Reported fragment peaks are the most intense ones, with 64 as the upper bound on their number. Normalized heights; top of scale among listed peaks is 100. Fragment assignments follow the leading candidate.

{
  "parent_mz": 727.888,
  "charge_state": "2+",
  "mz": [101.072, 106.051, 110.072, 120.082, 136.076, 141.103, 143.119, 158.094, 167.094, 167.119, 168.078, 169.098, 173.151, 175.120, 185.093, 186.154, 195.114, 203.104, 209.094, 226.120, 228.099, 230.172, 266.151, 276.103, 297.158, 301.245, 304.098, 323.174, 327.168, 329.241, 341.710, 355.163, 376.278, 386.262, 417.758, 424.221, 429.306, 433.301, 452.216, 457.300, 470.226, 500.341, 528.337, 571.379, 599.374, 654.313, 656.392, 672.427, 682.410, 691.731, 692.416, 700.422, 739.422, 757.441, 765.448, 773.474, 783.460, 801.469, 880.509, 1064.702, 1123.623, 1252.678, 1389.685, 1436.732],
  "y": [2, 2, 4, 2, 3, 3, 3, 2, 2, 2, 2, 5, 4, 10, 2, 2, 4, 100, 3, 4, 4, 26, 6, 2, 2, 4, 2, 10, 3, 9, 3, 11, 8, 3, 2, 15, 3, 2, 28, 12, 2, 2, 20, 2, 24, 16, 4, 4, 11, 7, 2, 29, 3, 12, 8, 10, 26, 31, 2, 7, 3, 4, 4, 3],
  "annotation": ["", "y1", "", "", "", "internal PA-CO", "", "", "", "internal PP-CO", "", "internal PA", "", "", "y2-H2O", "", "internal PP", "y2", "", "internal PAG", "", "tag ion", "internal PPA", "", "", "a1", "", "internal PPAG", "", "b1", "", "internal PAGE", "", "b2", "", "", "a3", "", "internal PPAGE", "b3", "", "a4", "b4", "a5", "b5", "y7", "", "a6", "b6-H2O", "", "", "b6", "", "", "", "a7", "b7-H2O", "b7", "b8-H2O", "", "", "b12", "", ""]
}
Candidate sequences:
1. (+229.16)-VGAAATTPPAGEPS (0.99)
Formula: C60[13C]4H104N15[15N]O22 | Matched intensity: 75% | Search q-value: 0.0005 | Protein: Efflux pump membrane transporter (acrB6, Q0K6E6) | Protein positions: 1039-1052

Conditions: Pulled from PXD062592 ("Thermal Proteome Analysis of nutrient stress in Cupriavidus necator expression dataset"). This one is from Cupriavidus necator H16. Experimental condition: strain: H16; material: cells. Digestion enzyme: trypsin. The instrument in this experiment was Q Exactive. Multiply charged fragments may be listed at their singly charged m/z, since the data were charge-deconvoluted.